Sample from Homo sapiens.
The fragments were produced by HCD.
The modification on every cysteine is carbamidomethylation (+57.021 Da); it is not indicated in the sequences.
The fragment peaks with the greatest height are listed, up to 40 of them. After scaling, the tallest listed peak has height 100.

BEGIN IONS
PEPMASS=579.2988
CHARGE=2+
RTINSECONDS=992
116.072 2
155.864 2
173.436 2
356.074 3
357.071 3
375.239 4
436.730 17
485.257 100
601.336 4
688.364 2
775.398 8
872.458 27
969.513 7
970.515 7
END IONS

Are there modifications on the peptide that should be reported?
No, none.

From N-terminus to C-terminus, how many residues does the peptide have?
Length: 11 residues.

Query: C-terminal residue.
That is arginine (R).

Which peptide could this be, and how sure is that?
STPPSSPELSR
Certainty: 0.99
Runners-up: none found

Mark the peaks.
ion	m/z
y3	375.239
y8²⁺	436.730
y9²⁺	485.257
y5	601.336
y6	688.364
y7	775.398
y8	872.458
y9	969.513
y9 iso1	970.515

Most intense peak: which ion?
m/z: 485.257 | Ion: y9²⁺ | Description: the last 9 residues (PPSSPELSR), charge 2+

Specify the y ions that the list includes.
y3, y5, y6, y7, y8 and y9.

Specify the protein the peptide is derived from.
Krueppel-like factor 6 (KLF6, Q99612), residues 146 to 156.

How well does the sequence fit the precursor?
Referenced to the computed m/z of 579.2935, the error is +9.2 ppm.